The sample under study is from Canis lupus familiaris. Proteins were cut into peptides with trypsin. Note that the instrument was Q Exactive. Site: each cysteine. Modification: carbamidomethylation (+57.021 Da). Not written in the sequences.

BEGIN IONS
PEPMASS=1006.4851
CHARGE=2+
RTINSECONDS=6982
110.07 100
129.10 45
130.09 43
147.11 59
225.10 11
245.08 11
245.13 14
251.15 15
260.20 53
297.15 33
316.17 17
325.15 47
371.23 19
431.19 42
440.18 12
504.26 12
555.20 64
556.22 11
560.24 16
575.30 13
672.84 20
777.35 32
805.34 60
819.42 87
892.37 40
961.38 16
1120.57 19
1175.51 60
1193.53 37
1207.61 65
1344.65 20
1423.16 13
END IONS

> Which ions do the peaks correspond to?
110.07 → imm(H)
129.10 → y1-H2O
130.09 → y1-NH3
147.11 → y1
225.10 → internal-HS
245.08 → internal-DE
245.13 → internal-PF
251.15 → internal-LH
260.20 → y2
297.15 → a3
316.17 → internal-PFA
325.15 → b3
371.23 → y3-H2O
431.19 → internal-PFAD
440.18 → b4
504.26 → y4
555.20 → b5
560.24 → internal-PFADE
575.30 → y5
672.84 → y12^2
777.35 → a7
805.34 → b7
819.42 → y7
892.37 → b8
961.38 → b9-H2O
1120.57 → y10
1175.51 → b11-H2O
1193.53 → b11
1207.61 → y11
1344.65 → y12

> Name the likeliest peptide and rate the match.
(-17.03)-QNVDDLHSSLTPFADELK (confidence 99%)

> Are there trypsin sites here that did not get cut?
Missed sites: 0.

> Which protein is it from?
Apolipoprotein A-IV (APOA4, E2RE76), residues 164 to 181.